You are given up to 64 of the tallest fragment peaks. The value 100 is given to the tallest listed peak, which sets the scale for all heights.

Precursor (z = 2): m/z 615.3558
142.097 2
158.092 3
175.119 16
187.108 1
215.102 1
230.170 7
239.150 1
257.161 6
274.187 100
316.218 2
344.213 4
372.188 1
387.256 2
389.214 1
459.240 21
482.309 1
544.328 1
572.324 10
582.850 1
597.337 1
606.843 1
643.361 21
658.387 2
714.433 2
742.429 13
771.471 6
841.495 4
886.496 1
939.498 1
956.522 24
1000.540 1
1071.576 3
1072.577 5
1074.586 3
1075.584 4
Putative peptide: (tmt)-NDLAVVDVR (99%)
Modified residues: a TMT 6/10/11-plex tag on the N-terminus
Precursor error: -0.6 ppm
Share of listed intensity explained: 91%
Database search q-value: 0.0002
Fragment matches:
142.097 2 ?
158.092 3 y1-17
175.119 16 y1
187.108 1 internal-VD-28
215.102 1 internal-VD
230.170 7 tag ion
239.150 1 ?
257.161 6 y2-17
274.187 100 y2
316.218 2 a1
344.213 4 b1
372.188 1 y3-17
387.256 2 ?
389.214 1 y3
459.240 21 b2
482.309 1 ?
544.328 1 a3
572.324 10 b3
582.850 1 ?
597.337 1 ?
606.843 1 precursor-17(2+)
643.361 21 b4
658.387 2 y6
714.433 2 a5
742.429 13 b5
771.471 6 y7
841.495 4 b6
886.496 1 y8
939.498 1 b7-17
956.522 24 b7
1000.540 1 ?
1071.576 3 ?
1072.577 5 ?
1074.586 3 ?
1075.584 4 ?

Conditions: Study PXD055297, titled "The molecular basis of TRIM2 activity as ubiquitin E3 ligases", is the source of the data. The study covers Homo sapiens and Mus musculus. Recorded for this sample: method: TMT isobaric labelling, high pH reversed-phase fractionation, nanoLC-MS/MS DDA; fraction: fraction 7. Proteolytic enzyme: trypsin. Fragmentation used: HCD.